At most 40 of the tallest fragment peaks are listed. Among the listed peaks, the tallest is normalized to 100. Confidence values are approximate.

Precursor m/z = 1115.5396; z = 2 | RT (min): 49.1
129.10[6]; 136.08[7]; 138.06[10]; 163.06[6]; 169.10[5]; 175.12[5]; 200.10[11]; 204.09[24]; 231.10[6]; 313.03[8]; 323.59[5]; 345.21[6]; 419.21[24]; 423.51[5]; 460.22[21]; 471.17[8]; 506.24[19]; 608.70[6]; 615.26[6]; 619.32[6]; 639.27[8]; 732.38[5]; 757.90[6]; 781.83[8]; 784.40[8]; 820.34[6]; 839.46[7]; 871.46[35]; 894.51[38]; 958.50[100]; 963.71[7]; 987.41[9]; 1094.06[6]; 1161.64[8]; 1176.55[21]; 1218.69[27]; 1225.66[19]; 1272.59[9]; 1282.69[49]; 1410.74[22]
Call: EEETPAYQGPGIPELLSPM(ox)R (90%)
Mods: oxidation on M19
Matched intensity: 66%
Source protein: Protein OS-9 (OS9, Q13438)
Residues: 87-106
Species: Homo sapiens
Order not shown by the fragments: E1-T4, P5-Y7, P10-I12, P13-L15, P18-M19
Ions assigned:
y1: 175.12
y3: 419.21
y4: 506.24
y5: 619.32
y8: 958.50
y11: 1225.66
y12: 1282.69
y13: 1410.74
y16 2+: 871.46
b7: 820.34
b12: 1272.59
y12-CH4SO: 1218.69
y16-CH4SO 2+: 839.46
b4-H2O: 471.17
b6-H2O: 639.27
b9-H2O: 987.41
a2: 231.10
internal-PA: 169.10
internal-PAYQ: 460.22
imm(Y): 136.08

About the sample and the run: The sample under study is from Homo sapiens. Peptides were generated by digestion with trypsin. Fragmentation method: HCD.